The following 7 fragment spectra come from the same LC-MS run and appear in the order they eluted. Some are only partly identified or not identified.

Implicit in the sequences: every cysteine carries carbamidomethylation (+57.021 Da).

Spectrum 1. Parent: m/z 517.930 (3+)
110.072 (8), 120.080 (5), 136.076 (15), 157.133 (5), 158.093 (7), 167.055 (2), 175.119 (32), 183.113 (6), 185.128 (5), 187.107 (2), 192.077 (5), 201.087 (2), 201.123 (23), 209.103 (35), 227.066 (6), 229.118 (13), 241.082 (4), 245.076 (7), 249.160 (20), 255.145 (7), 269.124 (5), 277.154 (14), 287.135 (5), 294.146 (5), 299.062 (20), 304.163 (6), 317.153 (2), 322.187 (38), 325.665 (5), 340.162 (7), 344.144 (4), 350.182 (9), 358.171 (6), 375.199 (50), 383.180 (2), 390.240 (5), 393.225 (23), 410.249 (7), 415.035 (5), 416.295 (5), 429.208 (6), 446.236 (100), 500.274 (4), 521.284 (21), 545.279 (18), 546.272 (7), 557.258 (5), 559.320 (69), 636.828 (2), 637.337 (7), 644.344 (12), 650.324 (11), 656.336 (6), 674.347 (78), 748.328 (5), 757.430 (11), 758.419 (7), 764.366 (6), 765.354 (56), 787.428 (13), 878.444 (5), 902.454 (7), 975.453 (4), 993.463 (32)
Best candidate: AHLAQQ[Deamidated]DLDLAAER
Match confidence: fairly high, 95%
Could also be: n/a
Mods: deamidation on Q6 | Backbone bonds with an ion: 12 of 13
Fragment assignments: imm(H) 110.072 | int(LA-CO) 157.133 | y1-NH3 158.093 | y1 175.119 | int(LA) 185.128 | int(AE) 201.087 | int(DL-CO) 201.123 | b2 209.103 | int(DL) 229.118 | int(Q[Deamidated]D) 245.076 | y2-NH3 287.135 | y2 304.163 | b6-NH3²⁺ 317.153 | b3 322.187 | b6²⁺ 325.665 | int(DLD) 344.144 | y3-NH3 358.171 | y3 375.199 | b7²⁺ 383.180 | b4 393.225 | y4-NH3 429.208 | y4 446.236 | b5 521.284 | y5 559.320 | b6 650.324 | y6-H2O 656.336 | y6 674.347 | b7-NH3 748.328 | b7 765.354 | y7 787.428 | b8 878.444 | y8 902.454 | b9-H2O 975.453 | b9 993.463

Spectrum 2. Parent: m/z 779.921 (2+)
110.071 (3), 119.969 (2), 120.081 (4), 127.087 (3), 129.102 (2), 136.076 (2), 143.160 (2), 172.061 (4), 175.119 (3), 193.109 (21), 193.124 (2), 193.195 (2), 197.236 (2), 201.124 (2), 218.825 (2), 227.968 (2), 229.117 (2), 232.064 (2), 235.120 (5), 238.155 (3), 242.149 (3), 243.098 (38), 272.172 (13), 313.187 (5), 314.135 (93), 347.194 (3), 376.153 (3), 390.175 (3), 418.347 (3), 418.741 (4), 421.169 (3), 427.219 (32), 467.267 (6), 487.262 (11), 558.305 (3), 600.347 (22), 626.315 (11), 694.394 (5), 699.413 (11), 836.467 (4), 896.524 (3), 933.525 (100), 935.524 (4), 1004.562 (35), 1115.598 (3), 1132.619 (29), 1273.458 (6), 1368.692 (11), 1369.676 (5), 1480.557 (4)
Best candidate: [Acetyl]-EAALQAPHVLSQPR
Match confidence: high, 99%
Could also be: n/a
Mods: acetylation on the N-terminus | Backbone bonds with an ion: 12 of 13
Fragment assignments: imm(H) 110.071 | b1 172.061 | y1 175.119 | int(LS) 201.124 | int(PH) 235.120 | int(LQ) 242.149 | b2 243.098 | y2 272.172 | int(ALQ) 313.187 | b3 314.135 | y7²⁺ 418.741 | b4 427.219 | y8²⁺ 467.267 | y4 487.262 | y10-NH3²⁺ 558.305 | y5 600.347 | b6 626.315 | y13²⁺ 694.394 | y6 699.413 | y7 836.467 | y8 933.525 | y9 1004.562 | y10-NH3 1115.598 | y10 1132.619

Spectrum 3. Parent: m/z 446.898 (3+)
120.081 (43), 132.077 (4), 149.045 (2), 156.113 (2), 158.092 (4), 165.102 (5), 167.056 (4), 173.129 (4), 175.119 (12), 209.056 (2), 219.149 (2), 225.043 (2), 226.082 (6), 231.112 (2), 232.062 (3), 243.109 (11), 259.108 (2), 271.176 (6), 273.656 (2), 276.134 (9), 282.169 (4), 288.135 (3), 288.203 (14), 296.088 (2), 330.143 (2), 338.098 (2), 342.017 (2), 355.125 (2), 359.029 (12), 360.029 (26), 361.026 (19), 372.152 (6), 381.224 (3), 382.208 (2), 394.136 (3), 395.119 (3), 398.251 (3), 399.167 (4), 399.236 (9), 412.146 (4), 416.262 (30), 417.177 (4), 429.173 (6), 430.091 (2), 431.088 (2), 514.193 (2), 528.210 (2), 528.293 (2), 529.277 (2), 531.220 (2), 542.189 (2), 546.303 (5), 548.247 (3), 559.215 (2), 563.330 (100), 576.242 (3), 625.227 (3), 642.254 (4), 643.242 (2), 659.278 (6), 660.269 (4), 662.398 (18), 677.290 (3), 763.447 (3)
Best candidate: NQEGFTVFQIR
Match confidence: high, 99%
Could also be: n/a
Mods: none | Backbone bonds with an ion: 9 of 10
Fragment assignments: imm(F) 120.081 | y1-NH3 158.092 | y1 175.119 | b2-NH3 226.082 | b2 243.109 | y2-NH3 271.176 | y4-NH3²⁺ 273.656 | int(FQ) 276.134 | y4²⁺ 282.169 | y2 288.203 | b3-NH3 355.125 | b3 372.152 | y3-H2O 398.251 | y3-NH3 399.236 | b4-NH3 412.146 | y3 416.262 | b4 429.173 | y4-NH3 546.303 | a5 548.247 | b5-NH3 559.215 | y4 563.330 | b5 576.242 | b6-H2O 659.278 | b6-NH3 660.269 | y5 662.398 | b6 677.290 | y6 763.447

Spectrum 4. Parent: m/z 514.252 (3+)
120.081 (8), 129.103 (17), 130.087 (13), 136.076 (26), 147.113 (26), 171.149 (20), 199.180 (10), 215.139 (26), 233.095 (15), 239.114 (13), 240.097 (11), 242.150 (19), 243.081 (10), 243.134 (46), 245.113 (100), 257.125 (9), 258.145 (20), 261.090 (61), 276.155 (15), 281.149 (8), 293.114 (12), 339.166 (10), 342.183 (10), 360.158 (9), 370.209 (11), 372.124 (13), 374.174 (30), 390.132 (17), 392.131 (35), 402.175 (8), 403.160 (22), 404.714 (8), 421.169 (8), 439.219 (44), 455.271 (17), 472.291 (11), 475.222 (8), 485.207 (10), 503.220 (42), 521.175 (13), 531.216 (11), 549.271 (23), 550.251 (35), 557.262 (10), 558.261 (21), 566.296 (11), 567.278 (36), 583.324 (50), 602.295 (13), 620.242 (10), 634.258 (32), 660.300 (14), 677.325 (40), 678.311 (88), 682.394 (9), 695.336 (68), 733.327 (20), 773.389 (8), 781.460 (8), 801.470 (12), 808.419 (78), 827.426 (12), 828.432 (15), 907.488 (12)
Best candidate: LEMEMVIQQYEK
Match confidence: high, 99%
Could also be: n/a
Mods: none | Backbone bonds with an ion: 10 of 11
Fragment assignments: y1-H2O 129.103 | y1-NH3 130.087 | imm(Y) 136.076 | y1 147.113 | a2 215.139 | int(EM-CO) 233.095 | int(IQ) 242.150 | int(EM-H2O) 243.081 | b2 243.134 | int(QQ) 257.125 | y2-H2O 258.145 | int(EM) 261.090 | y2 276.155 | int(YE) 293.114 | y5-H2O²⁺ 339.166 | int(EMV) 360.158 | int(IQQ) 370.209 | int(EME-H2O) 372.124 | b3 374.174 | int(EME) 390.132 | int(MEM) 392.131 | int(QYE-H2O) 403.160 | y6²⁺ 404.714 | int(QYE) 421.169 | y3 439.219 | a4 475.222 | b4-H2O 485.207 | b4 503.220 | int(EMEM) 521.175 | y4-H2O 549.271 | y4-NH3 550.251 | y4 567.278 | b5 634.258 | y5-H2O 677.325 | y5-NH3 678.311 | y5 695.336 | b6 733.327 | y6 808.419 | y7 907.488

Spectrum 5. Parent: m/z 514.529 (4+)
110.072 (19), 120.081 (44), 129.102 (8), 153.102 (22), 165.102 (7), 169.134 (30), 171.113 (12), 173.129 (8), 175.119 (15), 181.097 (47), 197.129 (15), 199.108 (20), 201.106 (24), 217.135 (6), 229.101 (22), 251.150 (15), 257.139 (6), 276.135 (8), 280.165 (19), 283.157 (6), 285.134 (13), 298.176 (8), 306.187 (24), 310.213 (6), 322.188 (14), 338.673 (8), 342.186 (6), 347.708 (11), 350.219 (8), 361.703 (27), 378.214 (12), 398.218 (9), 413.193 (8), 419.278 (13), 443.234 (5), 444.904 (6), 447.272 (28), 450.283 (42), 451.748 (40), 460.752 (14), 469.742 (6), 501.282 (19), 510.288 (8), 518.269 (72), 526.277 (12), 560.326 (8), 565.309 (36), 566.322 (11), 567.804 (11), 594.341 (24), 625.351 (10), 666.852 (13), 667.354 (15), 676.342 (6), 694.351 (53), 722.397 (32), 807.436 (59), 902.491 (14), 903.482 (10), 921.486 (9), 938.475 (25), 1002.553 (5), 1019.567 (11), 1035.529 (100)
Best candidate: PVIHFQPTVPMLEDKFR via the M+1 peak
Match confidence: fairly high, 90%
Could also be: n/a
Mods: none | Backbone bonds with an ion: 14 of 16
Fragment assignments: imm(H) 110.072 | imm(F) 120.081 | a2 169.134 | int(PT-CO) 171.113 | y1 175.119 | int(PT-H2O) 181.097 | b2 197.129 | int(PT) 199.108 | int(PM-CO) 201.106 | int(PM) 229.101 | int(IH) 251.150 | int(HF-CO) 257.139 | int(FQ) 276.135 | int(PTV-H2O) 280.165 | y4²⁺ 283.157 | int(HF) 285.134 | int(PTV) 298.176 | b3 310.213 | y2 322.188 | y5-H2O²⁺ 338.673 | int(PML) 342.186 | int(VIH) 350.219 | b6²⁺ 361.703 | int(IHF) 398.218 | int(HFQ) 413.193 | a4 419.278 | y11³⁺ 444.904 | b4 447.272 | y3 450.283 | b8-H2O²⁺ 451.748 | b8²⁺ 460.752 | y7²⁺ 469.742 | b9-H2O²⁺ 501.282 | b9²⁺ 510.288 | y8²⁺ 518.269 | int(IHFQ) 526.277 | y4 565.309 | y9²⁺ 567.804 | b5 594.341 | y11²⁺ 666.852 | y11²⁺ 13C 667.354 | y5-H2O 676.342 | y5 694.351 | b6 722.397 | y6 807.436 | b8-H2O 902.491 | y7 938.475 | b9 1019.567 | y8 1035.529

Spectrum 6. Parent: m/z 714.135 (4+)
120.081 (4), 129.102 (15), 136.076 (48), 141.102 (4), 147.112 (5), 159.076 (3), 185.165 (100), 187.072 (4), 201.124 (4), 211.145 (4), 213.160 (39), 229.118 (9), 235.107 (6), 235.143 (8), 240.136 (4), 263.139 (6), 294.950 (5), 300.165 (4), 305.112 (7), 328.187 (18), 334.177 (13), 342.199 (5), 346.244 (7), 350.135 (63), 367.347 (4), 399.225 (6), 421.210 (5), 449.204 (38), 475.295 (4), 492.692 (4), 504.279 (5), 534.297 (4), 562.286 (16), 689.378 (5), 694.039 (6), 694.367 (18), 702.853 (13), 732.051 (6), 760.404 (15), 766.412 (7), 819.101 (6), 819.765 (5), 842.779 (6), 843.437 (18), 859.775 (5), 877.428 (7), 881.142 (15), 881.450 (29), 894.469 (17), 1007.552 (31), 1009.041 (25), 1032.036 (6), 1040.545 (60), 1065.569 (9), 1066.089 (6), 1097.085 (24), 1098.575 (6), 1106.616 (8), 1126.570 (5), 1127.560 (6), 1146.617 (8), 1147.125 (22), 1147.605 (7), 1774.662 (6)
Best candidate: VIDAYVLPVKLEM[Oxidation]EMVIQQYEKAK
Match confidence: low, 55%
Could also be: VIDAYVLPVKLEMEM[Oxidation]VIQQYEKAK (low, 45%)
The peaks do not settle the modification site.
Fragment assignments (top candidate): y1-H2O 129.102 | imm(Y) 136.076 | y1 147.112 | int(DA-CO) 159.076 | a2 185.165 | int(DA) 187.072 | y2-NH3 201.124 | int(LP) 211.145 | b2 213.160 | int(ID) 229.118 | int(AY) 235.107 | int(YV-CO) 235.143 | int(YV) 263.139 | b3 328.187 | int(AYV) 334.177 | y3 346.244 | int(DAY) 350.135 | b4 399.225 | int(YEK) 421.210 | int(DAYV) 449.204 | y4 475.295 | y8²⁺ 504.279 | b5 562.286 | y17³⁺ 694.039 | y6 766.412 | y20³⁺ 819.101 | y21³⁺ 842.779 | y7-NH3 877.428 | y7 894.469 | y8 1007.552 | y17-NH3²⁺ 1032.036 | y17²⁺ 1040.545 | y18²⁺ 1097.085 | y9 1106.616 | y19²⁺ 1146.617 | y19²⁺ 13C 1147.125

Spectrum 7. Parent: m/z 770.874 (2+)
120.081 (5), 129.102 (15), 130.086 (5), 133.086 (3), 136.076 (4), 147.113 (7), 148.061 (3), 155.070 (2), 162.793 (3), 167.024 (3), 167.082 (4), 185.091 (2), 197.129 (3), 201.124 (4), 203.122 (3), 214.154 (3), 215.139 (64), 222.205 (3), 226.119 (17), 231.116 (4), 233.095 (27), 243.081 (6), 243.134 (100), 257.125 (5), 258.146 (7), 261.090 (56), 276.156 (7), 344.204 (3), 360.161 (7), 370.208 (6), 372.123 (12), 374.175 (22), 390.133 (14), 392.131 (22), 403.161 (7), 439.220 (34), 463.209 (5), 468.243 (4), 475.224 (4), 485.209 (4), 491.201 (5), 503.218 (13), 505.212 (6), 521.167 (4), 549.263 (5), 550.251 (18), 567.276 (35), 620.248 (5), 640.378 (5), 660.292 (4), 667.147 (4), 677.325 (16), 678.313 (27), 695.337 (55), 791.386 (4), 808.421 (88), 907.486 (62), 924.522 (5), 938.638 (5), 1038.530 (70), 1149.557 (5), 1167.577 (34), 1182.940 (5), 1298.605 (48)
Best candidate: LEMEMVIQQYEK
Match confidence: high, 99%
Could also be: n/a
Mods: none | Backbone bonds with an ion: 10 of 11
Fragment assignments: y1-H2O 129.102 | y1-NH3 130.086 | imm(Y) 136.076 | y1 147.113 | int(MV-CO) 203.122 | a2 215.139 | int(MV) 231.116 | int(EM-CO) 233.095 | int(EM-H2O) 243.081 | b2 243.134 | int(QQ) 257.125 | y2-H2O 258.146 | int(EM) 261.090 | y2 276.156 | int(EMV) 360.161 | int(IQQ) 370.208 | int(EME-H2O) 372.123 | b3 374.175 | int(EME) 390.133 | int(MEM) 392.131 | y3 439.220 | a4 475.224 | b4-H2O 485.209 | int(MEMV) 491.201 | b4 503.218 | y4-H2O 549.263 | y4-NH3 550.251 | y4 567.276 | y5-H2O 677.325 | y5-NH3 678.313 | y5 695.337 | y6-NH3 791.386 | y6 808.421 | y7 907.486 | y8 1038.530 | y9-H2O 1149.557 | y9 1167.577 | y10 1298.605

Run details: Sample origin: Homo sapiens. Proteins were digested with trypsin. Fragmentation: HCD.